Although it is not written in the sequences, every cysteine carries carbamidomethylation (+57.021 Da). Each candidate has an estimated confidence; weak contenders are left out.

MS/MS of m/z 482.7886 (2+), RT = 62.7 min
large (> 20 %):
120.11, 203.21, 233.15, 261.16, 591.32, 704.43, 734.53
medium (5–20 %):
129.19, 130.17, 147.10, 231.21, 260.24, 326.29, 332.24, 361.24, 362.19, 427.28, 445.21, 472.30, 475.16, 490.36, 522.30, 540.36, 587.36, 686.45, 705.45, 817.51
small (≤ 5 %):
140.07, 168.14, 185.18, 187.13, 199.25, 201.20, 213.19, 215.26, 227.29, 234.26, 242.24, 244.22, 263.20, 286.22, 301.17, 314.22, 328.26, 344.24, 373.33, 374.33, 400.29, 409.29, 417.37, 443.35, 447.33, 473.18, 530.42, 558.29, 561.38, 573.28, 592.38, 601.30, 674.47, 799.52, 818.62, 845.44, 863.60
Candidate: FLLTETLK (confidence 99%)
Modified residues: none | Calculated mass: 963.5641 Da | Precursor error: -1.5 ppm | Matched intensity: 52% | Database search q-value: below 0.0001 | Protein match: Uncharacterized protein (SPN3US_0185, G5DES8) | Protein's organism: Salmonella phage | Precursor neutral mass: 963.563 Da | Order not fixed by the main ion series: none
Labelled peaks:
y1-H2O	129.19
y1	147.10
a2	233.15
y2-H2O	242.24
y2	260.24
b2	261.16
y3-NH3	344.24
y3	361.24
y7++	409.29
a4	447.33
y4-H2O	472.30
y4	490.36
y5-H2O	573.28
y5	591.32
y5 13C	592.38
y6-H2O	686.45
y6	704.43
y7-H2O	799.52
y7	817.51
y7 13C	818.62

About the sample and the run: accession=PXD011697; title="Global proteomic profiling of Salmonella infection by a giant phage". The sample was obtained from Salmonella phage SPN3US. The sample: material: cells; medium: M9CA medium with glucose. Proteolysis was carried out with trypsin. The experiment used Orbitrap Fusion Lumos as its mass spectrometer. Fragment m/z values are accurate only to about 0.5.